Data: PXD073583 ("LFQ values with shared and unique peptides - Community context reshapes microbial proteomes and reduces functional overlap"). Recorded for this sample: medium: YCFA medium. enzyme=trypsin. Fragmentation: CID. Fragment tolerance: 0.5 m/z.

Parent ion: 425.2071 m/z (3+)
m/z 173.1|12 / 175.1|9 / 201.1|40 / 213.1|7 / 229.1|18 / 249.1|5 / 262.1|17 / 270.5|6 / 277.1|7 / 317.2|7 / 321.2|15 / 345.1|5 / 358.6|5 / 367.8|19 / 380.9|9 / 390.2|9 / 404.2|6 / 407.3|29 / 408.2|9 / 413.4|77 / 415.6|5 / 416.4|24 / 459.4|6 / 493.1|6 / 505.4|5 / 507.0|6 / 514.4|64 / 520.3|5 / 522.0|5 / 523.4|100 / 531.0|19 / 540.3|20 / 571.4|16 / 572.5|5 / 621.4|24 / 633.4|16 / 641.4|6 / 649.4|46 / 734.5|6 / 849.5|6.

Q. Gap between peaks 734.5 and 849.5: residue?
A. Here the gap is 115.0, a match for aspartate (D) with its residue mass of 115.0.

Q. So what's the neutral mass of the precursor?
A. That works out to 1272.599 Da: (m/z − 1.00728) × 3.

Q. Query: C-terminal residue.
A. Arginine, symbol R.

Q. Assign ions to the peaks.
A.
  175.1 y1
  201.1 a2
  213.1 y3(2+)
  229.1 b2
  262.1 y2
  317.2 b5(2+)
  321.2 y5(2+)
  367.8 b6(2+)
  407.3 y3-18
  408.2 y3-18 13C
  416.4 b7-18(2+)
  459.4 y7(2+)
  507.0 b8(2+)
  514.4 y8-18(2+)
  523.4 y8(2+)
  540.3 y4
  633.4 b5
  641.4 y5
  734.5 b6
  849.5 b7

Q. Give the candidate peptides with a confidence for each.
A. DLKFETDYSR (0.99)

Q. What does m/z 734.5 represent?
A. It is b6 at m/z 734.5: the first 6 residues (DLKFET), charge 1+.

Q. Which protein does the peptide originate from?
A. Inosine-5'-monophosphate dehydrogenase (guaB, A0A1M6F4A8, Butyrivibrio fibrisolvens), residues 137 to 146.

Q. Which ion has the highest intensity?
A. For m/z 523.4, the assignment is y8(2+): the last 8 residues (KFETDYSR), charge 2+.